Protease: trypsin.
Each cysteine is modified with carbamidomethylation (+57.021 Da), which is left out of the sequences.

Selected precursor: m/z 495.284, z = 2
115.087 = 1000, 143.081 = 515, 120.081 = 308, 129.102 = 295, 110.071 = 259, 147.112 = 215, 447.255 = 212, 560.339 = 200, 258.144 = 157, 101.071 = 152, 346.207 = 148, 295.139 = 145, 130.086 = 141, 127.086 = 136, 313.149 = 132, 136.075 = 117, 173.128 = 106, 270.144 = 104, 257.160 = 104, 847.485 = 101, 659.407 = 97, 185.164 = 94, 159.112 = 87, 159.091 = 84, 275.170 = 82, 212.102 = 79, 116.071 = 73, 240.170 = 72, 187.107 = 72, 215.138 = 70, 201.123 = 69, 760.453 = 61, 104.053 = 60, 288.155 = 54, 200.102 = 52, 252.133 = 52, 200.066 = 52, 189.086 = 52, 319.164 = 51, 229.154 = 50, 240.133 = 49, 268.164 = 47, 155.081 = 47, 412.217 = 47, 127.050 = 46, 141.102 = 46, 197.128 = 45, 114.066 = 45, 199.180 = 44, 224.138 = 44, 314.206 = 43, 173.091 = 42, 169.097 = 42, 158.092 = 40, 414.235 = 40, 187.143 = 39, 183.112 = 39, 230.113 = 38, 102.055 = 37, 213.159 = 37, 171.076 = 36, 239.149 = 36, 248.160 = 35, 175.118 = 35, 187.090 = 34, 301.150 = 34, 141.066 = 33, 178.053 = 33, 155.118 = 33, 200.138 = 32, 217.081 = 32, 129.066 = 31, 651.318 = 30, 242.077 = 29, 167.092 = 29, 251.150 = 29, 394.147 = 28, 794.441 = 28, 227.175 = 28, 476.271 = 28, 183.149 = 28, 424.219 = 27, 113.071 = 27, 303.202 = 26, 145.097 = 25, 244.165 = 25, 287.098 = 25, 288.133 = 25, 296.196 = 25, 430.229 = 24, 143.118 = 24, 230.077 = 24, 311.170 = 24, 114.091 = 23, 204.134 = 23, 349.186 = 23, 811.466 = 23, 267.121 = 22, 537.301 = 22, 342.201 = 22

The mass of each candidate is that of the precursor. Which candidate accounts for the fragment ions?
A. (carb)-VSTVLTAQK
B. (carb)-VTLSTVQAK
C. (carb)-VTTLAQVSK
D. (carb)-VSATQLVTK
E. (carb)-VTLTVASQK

Answer: A
Matched b and y ions: 11 for A, 4 for B, 3 for C, 7 for D and 4 for E.

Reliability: strong
Fragment ions: 147.112 -> y1 +K, 275.170 -> y2 +Q, 346.207 -> y3 +A, 447.255 -> y4 +T, 560.339 -> y5 +L, 659.407 -> y6 +V, 760.453 -> y7 +T, 847.485 -> y8 +S, 143.081 -> b1 +(carb)-V, 230.113 -> b2 +S, 430.229 -> b4 +TV, 129.102 -> y1-H2O, 130.086 -> y1-NH3, 257.160 -> y2-H2O, 258.144 -> y2-NH3, 212.102 -> b2-H2O, 313.149 -> b3-H2O, 412.217 -> b4-H2O, 115.087 -> a1, 145.097 -> TA-CO internal, 155.081 -> TA-H2O internal, 171.076 -> ST-H2O internal, 173.091 -> TA internal, 173.128 -> TV-CO internal, 183.112 -> TV-H2O internal, 185.164 -> VL-CO internal, 187.143 -> LT-CO internal, 189.086 -> ST internal, 197.128 -> LT-H2O internal, 200.102 -> AQ internal, 201.123 -> TV internal, 213.159 -> VL internal, 215.138 -> LT internal, 270.144 -> STV-H2O internal, 288.155 -> STV internal, 296.196 -> TVL-H2O internal, 301.150 -> TAQ internal, 314.206 -> TVL internal, 414.235 -> LTAQ internal, 101.071 -> imm. Q